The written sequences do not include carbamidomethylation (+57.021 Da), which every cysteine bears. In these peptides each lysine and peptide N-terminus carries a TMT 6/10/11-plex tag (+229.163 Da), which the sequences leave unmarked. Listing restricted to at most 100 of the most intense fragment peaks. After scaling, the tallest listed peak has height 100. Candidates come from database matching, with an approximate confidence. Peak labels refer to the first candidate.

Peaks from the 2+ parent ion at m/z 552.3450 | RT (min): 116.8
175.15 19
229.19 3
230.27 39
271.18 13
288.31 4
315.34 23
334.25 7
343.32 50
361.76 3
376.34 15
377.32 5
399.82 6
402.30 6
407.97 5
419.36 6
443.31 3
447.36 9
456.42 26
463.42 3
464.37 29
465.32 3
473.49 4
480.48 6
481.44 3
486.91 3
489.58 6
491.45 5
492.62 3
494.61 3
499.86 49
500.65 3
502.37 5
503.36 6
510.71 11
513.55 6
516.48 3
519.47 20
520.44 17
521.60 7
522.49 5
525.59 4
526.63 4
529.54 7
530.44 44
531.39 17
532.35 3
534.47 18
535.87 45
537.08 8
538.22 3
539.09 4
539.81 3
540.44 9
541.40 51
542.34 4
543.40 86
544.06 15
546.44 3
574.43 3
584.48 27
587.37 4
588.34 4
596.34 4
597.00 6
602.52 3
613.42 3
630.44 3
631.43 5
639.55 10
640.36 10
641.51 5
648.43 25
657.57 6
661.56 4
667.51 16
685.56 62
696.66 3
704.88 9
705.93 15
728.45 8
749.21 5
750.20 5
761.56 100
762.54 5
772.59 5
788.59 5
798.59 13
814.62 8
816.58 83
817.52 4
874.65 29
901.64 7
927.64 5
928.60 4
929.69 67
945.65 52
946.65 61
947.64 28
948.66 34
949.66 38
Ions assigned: 175.15 -> y_1, 288.31 -> y_2, 419.36 -> y_3, 648.43 -> y_5, 761.56 -> y_6, 343.32 -> b_1, 456.42 -> b_2, 584.48 -> b_3, 685.56 -> b_4, 816.58 -> b_5, 929.69 -> b_6, 271.18 -> y_2-17, 402.30 -> y_3-17, 502.37 -> y_4-18, 503.36 -> y_4-17, 630.44 -> y_5-18, 631.43 -> y_5-17, 667.51 -> b_4-18, 798.59 -> b_5-18, 315.34 -> a_1, 657.57 -> a_4, 788.59 -> a_5, 543.40 -> precursor-18^2, 762.54 -> y_6 13C, 817.52 -> b_5 13C
Proposed sequence: ILQTMLR
Certainty: 0.99
Mods: only the fixed ones
Formula: C46[13C]4H91N12[15N]O12S
Monoisotopic mass: 1102.6735 Da
Precursor mass error: +1.7 ppm
Bond coverage: 6 of 6
Organism: Homo sapiens
Residues whose order the peaks leave open: none

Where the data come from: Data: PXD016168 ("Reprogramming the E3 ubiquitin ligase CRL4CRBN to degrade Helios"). Sample species: Homo sapiens. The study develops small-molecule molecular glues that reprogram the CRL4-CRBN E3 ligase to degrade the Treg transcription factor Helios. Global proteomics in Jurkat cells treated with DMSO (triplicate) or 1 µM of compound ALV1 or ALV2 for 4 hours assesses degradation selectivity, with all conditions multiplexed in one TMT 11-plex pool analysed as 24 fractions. Recorded for this sample: run type: fraction series; strain: Jurkat; material: cells; health: T-cell acute lymphoblastic leukemia cell line; time: 4 hours; tmt channels: vehicle (DMSO) x3, ALV1 1 µM, ALV2 1 µM; fraction: 18. Digest: trypsin. For these measurements the instrument was Orbitrap Fusion Lumos and fragmentation was done by CID. Fragments were measured at unit resolution, so match them within 0.5 m/z.